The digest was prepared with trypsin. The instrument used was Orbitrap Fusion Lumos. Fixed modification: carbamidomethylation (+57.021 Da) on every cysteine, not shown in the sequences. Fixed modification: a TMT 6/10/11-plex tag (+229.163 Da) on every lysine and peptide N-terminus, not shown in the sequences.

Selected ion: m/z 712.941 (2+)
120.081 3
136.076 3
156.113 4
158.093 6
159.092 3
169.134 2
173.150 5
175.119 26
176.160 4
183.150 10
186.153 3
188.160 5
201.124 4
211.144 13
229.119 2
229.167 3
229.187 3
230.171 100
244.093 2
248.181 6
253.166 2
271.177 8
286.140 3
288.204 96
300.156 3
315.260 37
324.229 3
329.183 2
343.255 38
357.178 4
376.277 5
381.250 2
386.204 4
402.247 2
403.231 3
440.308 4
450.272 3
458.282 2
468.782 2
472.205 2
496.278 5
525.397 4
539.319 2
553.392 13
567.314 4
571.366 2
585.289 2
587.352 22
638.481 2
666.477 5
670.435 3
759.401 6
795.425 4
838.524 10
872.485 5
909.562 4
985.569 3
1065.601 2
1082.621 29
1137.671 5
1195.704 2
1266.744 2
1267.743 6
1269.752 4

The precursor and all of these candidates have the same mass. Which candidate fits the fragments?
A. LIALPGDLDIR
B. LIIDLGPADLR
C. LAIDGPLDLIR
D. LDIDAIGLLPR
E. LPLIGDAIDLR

Option E.

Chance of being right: 0.99
Identified fragments: 230.171 tag ion, 288.204 y2, 343.255 b1, 315.260 a1, 1082.621 y10, 175.119 y1, 587.352 y5, 211.144 int(PL), 553.392 b3, 183.150 int(PL-CO), 838.524 b6, 271.177 y2-NH3, 759.401 y7, 158.093 y1-NH3, 496.278 int(PLIGD), 872.485 y8, 1137.671 b9, 666.477 b4, 440.308 b2, 909.562 b7, 525.397 a3, 357.178 int(IGDA), 567.314 int(PLIGDA), 386.204 y3-NH3, 201.124 int(ID-CO), 324.229 int(PLI), 300.156 int(DAI), 403.231 y3, 985.569 y9, 286.140 int(IGD), 1065.601 y10-NH3, 638.481 a4, 229.119 int(ID), 244.093 int(GDA), 381.250 int(PLIG)